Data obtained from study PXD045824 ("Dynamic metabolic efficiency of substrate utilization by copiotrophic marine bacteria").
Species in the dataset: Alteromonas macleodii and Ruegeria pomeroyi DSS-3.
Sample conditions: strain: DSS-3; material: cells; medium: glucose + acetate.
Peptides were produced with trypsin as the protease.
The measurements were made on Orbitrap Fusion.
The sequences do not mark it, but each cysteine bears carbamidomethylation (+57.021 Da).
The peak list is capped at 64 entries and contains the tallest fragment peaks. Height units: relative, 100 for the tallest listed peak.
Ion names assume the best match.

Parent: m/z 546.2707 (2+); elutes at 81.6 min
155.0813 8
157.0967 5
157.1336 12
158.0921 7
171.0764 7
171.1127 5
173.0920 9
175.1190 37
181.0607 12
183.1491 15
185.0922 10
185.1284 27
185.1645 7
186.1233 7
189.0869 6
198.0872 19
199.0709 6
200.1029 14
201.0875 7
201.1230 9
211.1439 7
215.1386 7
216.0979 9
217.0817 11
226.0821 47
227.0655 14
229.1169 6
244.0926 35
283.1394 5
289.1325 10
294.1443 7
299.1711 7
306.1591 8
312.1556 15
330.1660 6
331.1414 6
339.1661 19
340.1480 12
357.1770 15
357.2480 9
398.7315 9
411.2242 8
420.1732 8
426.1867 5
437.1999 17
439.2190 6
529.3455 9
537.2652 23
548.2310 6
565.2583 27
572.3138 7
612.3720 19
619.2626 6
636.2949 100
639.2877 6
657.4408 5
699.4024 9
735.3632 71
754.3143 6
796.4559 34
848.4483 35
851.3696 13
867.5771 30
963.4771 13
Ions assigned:
158.09  y(1)-NH3
171.11  int VA
175.12  y(1)
200.10  int AQ
201.12  int DI-CO
216.10  a(2)
226.08  b(2)-H2O
227.07  b(2)-NH3
229.12  int DI
244.09  b(2)
289.13  y(2)-NH3
299.17  int VAQ
306.16  y(2)
331.14  int AQM
339.17  b(3)-H2O
340.15  b(3)-NH3
357.18  b(3)
420.17  y(3)-NH3
437.20  y(3)
439.22  b(4)-NH3
537.27  p-H2O^2
548.23  y(4)-NH3
565.26  y(4)
619.26  y(5)-NH3
636.29  y(5)
735.36  y(6)
848.45  y(7)
963.48  y(8)
Candidate: QDIVAQMMR
Certainty: 0.99
Formula: C44H78N14O14S2 | Calculated mass: 1090.5263 Da | Intensity explained: 60% | Bond coverage: 8 of 8 | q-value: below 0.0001 | Protein match: NADH-quinone oxidoreductase subunit J (nuoJ, Q5LPT2) | Protein positions: 175-183 | Precursor neutral mass: 1090.527 Da
Likely also present: TDIAQPLTTADGKPLKGALLR (4+), giving b(2) 217.08, b(3) 330.17, y(5) 529.35, y(6) 657.44, y(8) 867.58